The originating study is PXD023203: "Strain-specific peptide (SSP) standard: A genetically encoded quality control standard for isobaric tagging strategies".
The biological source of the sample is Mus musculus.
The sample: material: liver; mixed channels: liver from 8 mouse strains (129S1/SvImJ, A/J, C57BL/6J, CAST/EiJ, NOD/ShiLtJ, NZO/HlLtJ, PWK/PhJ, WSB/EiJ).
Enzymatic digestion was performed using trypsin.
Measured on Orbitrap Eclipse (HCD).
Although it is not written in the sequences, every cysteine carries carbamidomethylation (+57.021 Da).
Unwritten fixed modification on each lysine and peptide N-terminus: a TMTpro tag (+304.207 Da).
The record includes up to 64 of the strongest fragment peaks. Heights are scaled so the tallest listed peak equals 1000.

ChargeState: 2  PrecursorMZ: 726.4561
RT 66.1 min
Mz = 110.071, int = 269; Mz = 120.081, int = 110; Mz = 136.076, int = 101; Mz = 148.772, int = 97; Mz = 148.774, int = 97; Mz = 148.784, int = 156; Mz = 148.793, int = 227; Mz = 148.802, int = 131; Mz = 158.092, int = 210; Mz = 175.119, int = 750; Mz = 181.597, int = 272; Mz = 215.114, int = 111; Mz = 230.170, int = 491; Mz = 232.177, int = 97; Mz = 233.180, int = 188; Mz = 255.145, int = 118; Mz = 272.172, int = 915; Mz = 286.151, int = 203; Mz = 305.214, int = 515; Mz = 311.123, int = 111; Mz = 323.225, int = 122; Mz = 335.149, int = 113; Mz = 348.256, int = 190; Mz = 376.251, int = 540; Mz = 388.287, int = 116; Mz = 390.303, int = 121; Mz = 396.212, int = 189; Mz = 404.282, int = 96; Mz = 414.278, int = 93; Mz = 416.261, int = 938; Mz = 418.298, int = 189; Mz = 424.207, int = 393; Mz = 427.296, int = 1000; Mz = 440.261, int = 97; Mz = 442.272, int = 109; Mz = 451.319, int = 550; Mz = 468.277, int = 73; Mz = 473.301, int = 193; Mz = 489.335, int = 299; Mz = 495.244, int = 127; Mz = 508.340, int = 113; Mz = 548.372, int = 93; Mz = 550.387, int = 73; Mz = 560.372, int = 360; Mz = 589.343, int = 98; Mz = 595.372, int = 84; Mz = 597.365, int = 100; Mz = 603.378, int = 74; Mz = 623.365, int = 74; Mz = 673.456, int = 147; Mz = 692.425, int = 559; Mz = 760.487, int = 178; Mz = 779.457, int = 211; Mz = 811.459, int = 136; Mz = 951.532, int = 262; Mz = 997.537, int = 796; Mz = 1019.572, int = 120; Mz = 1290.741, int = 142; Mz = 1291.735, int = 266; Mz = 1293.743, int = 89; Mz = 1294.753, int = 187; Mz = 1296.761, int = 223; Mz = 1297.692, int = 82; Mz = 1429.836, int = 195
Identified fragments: 451.319 [y1+]; 595.372 [y3+]; 692.425 [y4+]; 779.457 [y5+]; 376.251 [b1+]; 489.335 [b2+]; 560.372 [b3+]; 673.456 [b4+]; 760.487 [b5+]; 348.256 [a1+]; 305.214 [cleaved tag]
Top hit: ALALSPGSK [high, 99%]
Mods: only the fixed ones
Molecular formula: C53[13C]14H116N12[15N]4O18
Calculated mass: 1450.9005 Da
Precursor error: -1.9 ppm
Bond coverage: 7 of 8
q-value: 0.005
From protein: Probable D-lactate dehydrogenase, mitochondrial (Ldhd, Q7TNG8)
Location: 354-362
Protein's organism: Mus musculus
Cleavage: one end was not made by the enzyme
Order not shown by the fragments: G7-S8